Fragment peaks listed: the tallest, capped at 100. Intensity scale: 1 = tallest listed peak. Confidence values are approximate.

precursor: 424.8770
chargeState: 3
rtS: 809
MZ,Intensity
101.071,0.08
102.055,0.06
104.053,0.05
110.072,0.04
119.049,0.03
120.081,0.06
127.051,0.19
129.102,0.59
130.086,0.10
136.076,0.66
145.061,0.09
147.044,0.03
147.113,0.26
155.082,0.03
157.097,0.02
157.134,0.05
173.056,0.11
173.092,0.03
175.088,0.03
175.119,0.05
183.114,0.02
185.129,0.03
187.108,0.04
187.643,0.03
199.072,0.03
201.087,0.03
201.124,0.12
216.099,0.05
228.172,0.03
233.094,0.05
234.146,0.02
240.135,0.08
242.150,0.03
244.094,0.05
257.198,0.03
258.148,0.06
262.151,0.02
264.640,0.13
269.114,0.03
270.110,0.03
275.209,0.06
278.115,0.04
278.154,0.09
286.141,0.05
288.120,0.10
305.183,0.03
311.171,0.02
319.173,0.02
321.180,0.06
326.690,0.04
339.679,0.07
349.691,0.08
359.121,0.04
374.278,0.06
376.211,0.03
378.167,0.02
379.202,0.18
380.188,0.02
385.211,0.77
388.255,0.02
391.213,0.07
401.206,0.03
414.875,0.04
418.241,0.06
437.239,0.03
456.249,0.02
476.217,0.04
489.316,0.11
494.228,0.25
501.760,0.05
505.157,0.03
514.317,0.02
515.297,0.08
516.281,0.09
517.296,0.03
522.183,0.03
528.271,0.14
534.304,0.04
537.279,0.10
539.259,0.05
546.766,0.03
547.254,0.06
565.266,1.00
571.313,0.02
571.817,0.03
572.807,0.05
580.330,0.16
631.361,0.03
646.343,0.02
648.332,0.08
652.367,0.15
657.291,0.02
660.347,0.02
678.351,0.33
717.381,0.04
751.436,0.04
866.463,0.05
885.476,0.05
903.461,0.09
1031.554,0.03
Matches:
  YNEDVYDVKK (near certain)
Modifications: none; Elemental formula: C57H85N13O20; Calculated monoisotopic mass: 1271.6034 Da; Error: +4.5 ppm; Matched intensity: 25%; Bond coverage: 7 of 9; Protein match: dCTP deaminase, dUMP-forming (dcd, Q6LXC6); Residues: 43-52; Observed mass: 1271.609 Da; Stretches of unproven order: Y1-N2, Y6-D7
Peaks accounted for: 136.076 Y immonium; 129.102 y1-H2O; 147.113 y1; 652.367 y5; 130.086 y1-NH3; 275.209 y2; 374.278 y3; 102.055 E immonium; 866.463 y7; 751.436 y6; 326.690 y5²⁺; 278.115 b2; 257.198 y2-H2O; 187.643 y3²⁺; 546.766 y9-NH3²⁺; 522.183 b4; 505.157 b4-NH3
Further peaks fit a co-eluting peptide: GDIADTMK, 2+, precursor 425.70. Ions: 173.056 b2; 278.154 y2; 286.141 b3; 379.202 y3; 494.228 y4; 565.266 y5; 678.351 y6

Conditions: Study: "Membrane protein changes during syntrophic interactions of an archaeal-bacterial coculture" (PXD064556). Species listed for the study: Nitratidesulfovibrio vulgaris str. Hildenborough and Methanococcus maripaludis S2. Enzyme: trypsin. Run on Orbitrap Exploris 480, fragmented with HCD.